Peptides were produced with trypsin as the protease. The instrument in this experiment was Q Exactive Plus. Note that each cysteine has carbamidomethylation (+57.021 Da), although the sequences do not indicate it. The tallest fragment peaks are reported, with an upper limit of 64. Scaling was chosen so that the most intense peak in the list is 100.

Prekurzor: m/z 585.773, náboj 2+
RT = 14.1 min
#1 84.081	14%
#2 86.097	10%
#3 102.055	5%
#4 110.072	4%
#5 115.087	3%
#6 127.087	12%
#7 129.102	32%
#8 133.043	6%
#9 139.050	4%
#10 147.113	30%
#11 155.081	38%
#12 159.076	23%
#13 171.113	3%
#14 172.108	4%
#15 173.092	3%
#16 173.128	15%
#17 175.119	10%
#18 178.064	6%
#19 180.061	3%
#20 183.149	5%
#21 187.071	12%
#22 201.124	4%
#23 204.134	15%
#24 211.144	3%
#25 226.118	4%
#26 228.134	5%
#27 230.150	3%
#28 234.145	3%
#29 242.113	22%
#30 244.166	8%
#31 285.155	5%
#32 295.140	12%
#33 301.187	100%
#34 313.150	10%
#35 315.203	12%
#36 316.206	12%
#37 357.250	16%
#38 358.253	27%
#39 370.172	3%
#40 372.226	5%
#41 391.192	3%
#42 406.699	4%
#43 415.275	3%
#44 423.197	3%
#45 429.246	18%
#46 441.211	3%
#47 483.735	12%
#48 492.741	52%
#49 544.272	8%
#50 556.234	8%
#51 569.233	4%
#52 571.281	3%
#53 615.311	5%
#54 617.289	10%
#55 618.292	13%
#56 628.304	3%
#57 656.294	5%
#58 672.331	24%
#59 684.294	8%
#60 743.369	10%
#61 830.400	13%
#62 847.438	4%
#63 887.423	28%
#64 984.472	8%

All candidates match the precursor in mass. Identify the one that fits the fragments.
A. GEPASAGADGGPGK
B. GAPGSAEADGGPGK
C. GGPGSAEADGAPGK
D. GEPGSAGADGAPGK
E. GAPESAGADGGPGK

D, namely GEPGSAGADGAPGK. Ion types: b and y; matched: 7 for A, 6 for B, 8 for C, 15 for D and 4 for E.

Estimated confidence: 0.99
Fragment ions:
147.113 → y1
204.134 → y2
301.187 → y3
372.226 → y4
429.246 → y5
544.272 → y6
615.311 → y7
672.331 → y8
743.369 → y9
830.400 → y10
887.423 → y11
984.472 → y12
492.741 → y12 2+
187.071 → b2
556.234 → b7
129.102 → y1-H2O
406.699 → y10-H2O 2+
483.735 → y12-H2O 2+
159.076 → a2
127.087 → internal PG-CO
155.081 → internal PG
226.118 → internal GAP
242.113 → internal PGS
313.150 → internal PGSA
370.172 → internal PGSAG
441.211 → internal PGSAGA
84.081 → immonium K-NH3
102.055 → immonium E